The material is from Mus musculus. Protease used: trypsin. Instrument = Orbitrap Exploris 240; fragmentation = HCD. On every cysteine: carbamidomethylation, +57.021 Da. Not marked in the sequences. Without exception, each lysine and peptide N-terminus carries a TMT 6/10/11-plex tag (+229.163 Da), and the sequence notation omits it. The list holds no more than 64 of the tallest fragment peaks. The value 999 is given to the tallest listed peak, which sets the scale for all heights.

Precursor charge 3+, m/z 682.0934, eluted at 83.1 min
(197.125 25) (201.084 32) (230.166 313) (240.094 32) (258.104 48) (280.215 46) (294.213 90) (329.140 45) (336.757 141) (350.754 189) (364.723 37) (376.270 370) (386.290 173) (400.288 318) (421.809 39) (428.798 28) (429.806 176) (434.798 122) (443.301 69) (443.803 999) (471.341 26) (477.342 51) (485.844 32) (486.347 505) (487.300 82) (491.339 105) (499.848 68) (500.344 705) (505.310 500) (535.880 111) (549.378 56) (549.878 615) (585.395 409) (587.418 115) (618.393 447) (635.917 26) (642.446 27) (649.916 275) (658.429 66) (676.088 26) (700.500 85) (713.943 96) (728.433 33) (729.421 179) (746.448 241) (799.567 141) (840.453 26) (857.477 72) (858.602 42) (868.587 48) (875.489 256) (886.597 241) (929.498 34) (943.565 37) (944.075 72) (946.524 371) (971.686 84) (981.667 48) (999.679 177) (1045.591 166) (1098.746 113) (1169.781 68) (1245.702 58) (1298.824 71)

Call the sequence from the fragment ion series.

The 3+ precursor ion, m/z 682.0934, has neutral mass 2043.258 Da.

Series: y; read from: C-terminus; start: water plus a proton (19.018):
y1 376.270: +357.252 = K(+229.16)
y2 505.310: +129.040 = E
y3 618.393: +113.083 = L/I
y4 746.448: +128.055 = Q
y5 875.489: +129.041 = E
y6 946.524: +71.035 = A
y7 1045.591: +99.067 = V
y9 1245.702: +200.111 = a gap (could be L/I + S, or T + V, in either order)
Beyond the last y ion, up to the whole peptide (MH+): 798.56 = residues not identified by this step

With a proton (1.007) as the starting point, the b ladder from the N-terminus reads:
b1 587.418: +586.411 = K(+229.16) with the terminal +229.16
b2 700.500: +113.082 = L/I
b3 799.567: +99.067 = V
b4 886.597: +87.030 = S
b5 999.679: +113.082 = L/I
b6 1098.746: +99.067 = V
b7 1169.781: +71.035 = A
b8 1298.824: +129.043 = E

Record: peptide KLVSIVAEQLEK, matched; mass 2043.291 Da, calculated. Note that the steps do not separate L from I.

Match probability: 0.99
Assignments: y1 376.270; y2 505.310; y3 618.393; y4 746.448; y5 875.489; y6 946.524; y7 1045.591; y9 1245.702; b1 587.418; b1++ 294.213; b2 700.500; b2++ 350.754; b3 799.567; b3++ 400.288; b4 886.597; b4++ 443.803; b5 999.679; b5++ 500.344; b6 1098.746; b6++ 549.878; b7 1169.781; b7++ 585.395; b8 1298.824; b8++ 649.916; b9++ 713.943; y2-H2O 487.300; y4-H2O 728.433; y4-NH3 729.421; y4-H2O++ 364.723; y5-H2O 857.477; y6-NH3 929.498; b4-H2O 868.587; b4-H2O++ 434.798; b5-H2O 981.667; b5-H2O++ 491.339; a4 858.602; a5 971.686; parent-H2O+++ 676.088; int(AE) 201.084; int(EQ-H2O) 240.094; int(EQ) 258.104; int(AEQ) 329.140; whole tag 230.166